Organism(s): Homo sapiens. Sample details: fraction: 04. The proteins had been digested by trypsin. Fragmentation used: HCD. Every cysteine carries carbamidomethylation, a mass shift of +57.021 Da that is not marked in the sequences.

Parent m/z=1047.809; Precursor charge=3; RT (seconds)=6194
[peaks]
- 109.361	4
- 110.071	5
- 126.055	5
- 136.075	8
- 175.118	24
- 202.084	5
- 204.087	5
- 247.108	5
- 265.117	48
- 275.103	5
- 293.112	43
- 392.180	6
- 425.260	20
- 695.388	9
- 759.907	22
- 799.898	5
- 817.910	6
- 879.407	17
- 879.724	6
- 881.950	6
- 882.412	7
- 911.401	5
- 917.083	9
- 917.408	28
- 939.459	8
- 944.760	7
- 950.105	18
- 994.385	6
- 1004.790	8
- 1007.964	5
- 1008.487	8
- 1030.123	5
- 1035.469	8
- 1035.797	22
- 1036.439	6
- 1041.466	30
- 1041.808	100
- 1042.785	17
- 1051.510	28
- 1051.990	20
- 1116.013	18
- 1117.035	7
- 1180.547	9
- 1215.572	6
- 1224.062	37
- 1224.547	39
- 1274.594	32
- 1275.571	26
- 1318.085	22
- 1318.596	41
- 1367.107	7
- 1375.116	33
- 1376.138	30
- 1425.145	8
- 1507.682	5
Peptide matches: {"EYVNSTSEESHDEDEIRPVQQQDLHR at M+1": "good"}
Mods: none | Explained intensity: 63% | Protein match: Outer mitochondrial transmembrane helix translocase (ATAD1, Q8NBU5) | Protein positions: 313-338 | Neutral mass: 3140.405 Da (M+1 peak)
Peak identities: 110.071 immonium H, 136.075 immonium Y, 175.118 y1, 265.117 a2, 275.103 b2-H2O, 293.112 b2, 392.180 b3, 425.260 y3, 695.388 y11^2+, 759.907 y12^2+, 881.950 y14^2+, 917.083 y23^3+, 939.459 y15^2+, 950.105 y24^3+, 1041.466 p-H2O^3+, 1041.808 p-NH3^3+, 1051.510 y17^2+, 1116.013 y18^2+, 1180.547 y19^2+, 1224.062 y20^2+, 1274.594 y21^2+, 1318.085 y22^2+, 1318.596 y22^2+ 13C, 1375.116 y23^2+